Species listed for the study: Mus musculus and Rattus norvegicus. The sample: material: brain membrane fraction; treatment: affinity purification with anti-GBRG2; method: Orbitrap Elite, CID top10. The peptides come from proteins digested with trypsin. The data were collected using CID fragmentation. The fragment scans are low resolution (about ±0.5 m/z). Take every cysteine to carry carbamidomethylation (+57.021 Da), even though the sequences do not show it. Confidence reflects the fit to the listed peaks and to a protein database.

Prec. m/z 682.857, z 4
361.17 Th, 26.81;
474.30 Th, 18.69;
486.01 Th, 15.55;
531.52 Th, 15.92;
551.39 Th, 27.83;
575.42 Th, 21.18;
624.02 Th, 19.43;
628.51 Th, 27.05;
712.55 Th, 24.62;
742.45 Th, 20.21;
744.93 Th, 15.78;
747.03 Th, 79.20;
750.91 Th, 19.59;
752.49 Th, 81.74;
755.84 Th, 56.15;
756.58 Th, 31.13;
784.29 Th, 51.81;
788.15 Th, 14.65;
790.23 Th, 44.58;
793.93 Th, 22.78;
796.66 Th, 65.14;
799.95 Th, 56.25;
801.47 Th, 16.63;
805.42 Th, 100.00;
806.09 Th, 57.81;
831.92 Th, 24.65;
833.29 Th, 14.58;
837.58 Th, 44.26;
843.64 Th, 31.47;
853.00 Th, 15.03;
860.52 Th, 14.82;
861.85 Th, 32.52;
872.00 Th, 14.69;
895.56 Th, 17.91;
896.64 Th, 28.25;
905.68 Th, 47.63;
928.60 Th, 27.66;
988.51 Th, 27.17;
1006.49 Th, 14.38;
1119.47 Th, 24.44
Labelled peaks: 361.17 y_3 +DAR, 474.30 y_4 +L, 575.42 y_5 +T, 755.84 y_13 2+, 805.42 y_14 2+ +V, 861.85 y_15 2+ +I, 905.68 y_16 2+ +S, 843.64 y_23 3+, 1006.49 b_10, 1119.47 b_11 +I, 747.03 b_14 2+ +VNC, 872.00 b_16 2+ +LH, 928.60 b_17 2+ +I, 853.00 y_15-H2O 2+, 896.64 y_16-H2O 2+, 988.51 b_10-H2O
Top hit: ISLFGNDATSIVNCLHILGQTLDAR
Confidence: very strong
Formula: C118H194N34O38S
Calculated mass: 2727.4014 Da
Share of listed intensity explained: 43%
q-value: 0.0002
Precursor neutral mass: 2727.399 Da